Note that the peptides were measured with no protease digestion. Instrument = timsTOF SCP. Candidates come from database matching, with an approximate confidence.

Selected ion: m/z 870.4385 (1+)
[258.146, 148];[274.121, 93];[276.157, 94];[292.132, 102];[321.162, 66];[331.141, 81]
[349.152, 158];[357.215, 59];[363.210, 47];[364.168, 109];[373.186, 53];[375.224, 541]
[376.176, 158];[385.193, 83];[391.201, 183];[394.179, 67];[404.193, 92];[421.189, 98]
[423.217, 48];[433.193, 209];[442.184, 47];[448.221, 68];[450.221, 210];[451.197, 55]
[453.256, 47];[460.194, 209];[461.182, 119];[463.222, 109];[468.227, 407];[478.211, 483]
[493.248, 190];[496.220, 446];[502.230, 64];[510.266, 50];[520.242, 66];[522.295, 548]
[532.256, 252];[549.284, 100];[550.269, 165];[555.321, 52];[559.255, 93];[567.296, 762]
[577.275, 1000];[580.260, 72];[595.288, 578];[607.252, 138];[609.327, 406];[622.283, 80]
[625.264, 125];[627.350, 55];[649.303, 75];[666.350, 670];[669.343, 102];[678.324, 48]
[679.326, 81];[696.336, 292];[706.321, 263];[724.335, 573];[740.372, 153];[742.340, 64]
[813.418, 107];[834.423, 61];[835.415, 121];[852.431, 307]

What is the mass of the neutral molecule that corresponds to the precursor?
By the relation M = (m/z − 1.00728) × 1, M is 869.431 Da.

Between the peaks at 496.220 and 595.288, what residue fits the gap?
A gap of 99.068 fits valine (V), residue mass 99.068.

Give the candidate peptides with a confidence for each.
GFGSFVEK (0.99)

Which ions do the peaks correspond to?
y2 = 276.157 | y3 = 375.224 | y4 = 522.295 | y5 = 609.327 | y6 = 666.350 | y7 = 813.418 | b4 = 349.152 | b5 = 496.220 | b6 = 595.288 | b7 = 724.335 | y2-H2O = 258.146 | y3-H2O = 357.215 | b4-H2O = 331.141 | b5-H2O = 478.211 | b6-H2O = 577.275 | b7-H2O = 706.321 | a4 = 321.162 | a5 = 468.227 | a6 = 567.296 | a7 = 696.336 | parent-H2O = 852.431 | internal FGS-H2O = 274.121 | internal FGS = 292.132 | internal GSFV = 391.201 | internal SFVE = 463.222

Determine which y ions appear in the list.
y2, y3, y4, y5, y6 and y7.

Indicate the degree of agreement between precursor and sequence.
Error in ppm: +3.3 (calculated m/z 870.4356).

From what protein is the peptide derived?
Integrin beta-6 (ITGB6, P18564), residues 173 to 180; it is shared, with other genes numbering 1.

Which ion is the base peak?
Peak m/z 577.275 -> b6-H2O: the first 6 residues (GFGSFV), charge 1+ after loss of water.